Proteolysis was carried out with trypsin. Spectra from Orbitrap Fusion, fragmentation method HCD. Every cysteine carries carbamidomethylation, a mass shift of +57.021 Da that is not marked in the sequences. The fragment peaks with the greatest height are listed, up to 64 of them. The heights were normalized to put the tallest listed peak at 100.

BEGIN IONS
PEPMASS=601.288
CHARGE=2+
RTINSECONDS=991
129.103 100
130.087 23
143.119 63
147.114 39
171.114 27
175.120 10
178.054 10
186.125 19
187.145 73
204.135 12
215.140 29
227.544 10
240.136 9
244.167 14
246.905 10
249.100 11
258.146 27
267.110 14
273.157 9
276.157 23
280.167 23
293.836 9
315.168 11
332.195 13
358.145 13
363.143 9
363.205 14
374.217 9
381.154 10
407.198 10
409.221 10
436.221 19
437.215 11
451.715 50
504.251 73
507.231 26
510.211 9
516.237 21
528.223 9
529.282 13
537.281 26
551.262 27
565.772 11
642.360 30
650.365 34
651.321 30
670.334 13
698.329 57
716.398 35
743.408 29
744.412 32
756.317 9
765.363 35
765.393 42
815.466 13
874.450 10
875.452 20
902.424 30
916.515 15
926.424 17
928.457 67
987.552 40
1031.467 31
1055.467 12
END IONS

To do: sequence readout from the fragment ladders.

Precursor record: m/z 601.288 | charge 2+ | neutral mass 1200.561 Da.

y series read C-terminus first; origin at water plus a proton (19.018):
y1 147.114: +128.096 = K
y2 276.157: +129.043 = E
y3 407.198: +131.041 = M
y4 504.251: +97.053 = P
y5 651.321: +147.070 = F
y6 765.363: +114.042 = N
y7 902.424: +137.061 = H
y8 1031.467: +129.043 = E
MH+ exceeds the last y ion by 170.10, corresponding to a gap, perhaps A + V, or G + L/I

b-ion ladder, read starting at the N-terminus, from a single proton (1.007):
b2 171.114: +170.107 = a gap, perhaps A + V, or G + L/I
b4 437.215: +266.101 = a gap, perhaps E + H
b5 551.262: +114.047 = N
b6 698.329: +147.067 = F
b8 926.424: +228.095 = a gap, perhaps D + L/I, or E + V, or M + P, or N + N
b9 1055.467: +129.043 = E
MH+ less water exceeds the last b ion by 128.09, corresponding to K

The steps fix [170.107 Da]EHNFPMEK, where a mass stands for residues that they leave open.

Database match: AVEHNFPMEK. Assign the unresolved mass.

- AV: calculated 170.106, observed 170.107
Calculated mass 1200.560 Da; observed 1200.561 Da.

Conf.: near certain, 99%
Annotation: y1-H2O+ = 129.10 | y1-NH3+ = 130.09 | a2+ = 143.12 | y1+ = 147.11 | b2+ = 171.11 | int(EH-H2O) = 249.10 | y2-H2O+ = 258.15 | int(EH) = 267.11 | y2+ = 276.16 | int(PME) = 358.15 | int(EHN-H2O) = 363.14 | int(EHN) = 381.15 | y3+ = 407.20 | a4+ = 409.22 | b4+ = 437.22 | y7++ = 451.72 | y4+ = 504.25 | y8-H2O++ = 507.23 | y8++ = 516.24 | int(EHNF) = 528.22 | b5+ = 551.26 | y9++ = 565.77 | y5+ = 651.32 | a6+ = 670.33 | b6+ = 698.33 | y6+ = 765.36 | y7+ = 902.42 | b8+ = 926.42 | y8+ = 1031.47 | b9+ = 1055.47
Likely co-fragmented peptide: TIATVTATAQPK [z=2] - b2+ = 215.14 | y2+ = 244.17 | y7+ = 716.40 | y8+ = 815.47 | y9+ = 916.52 | y10+ = 987.55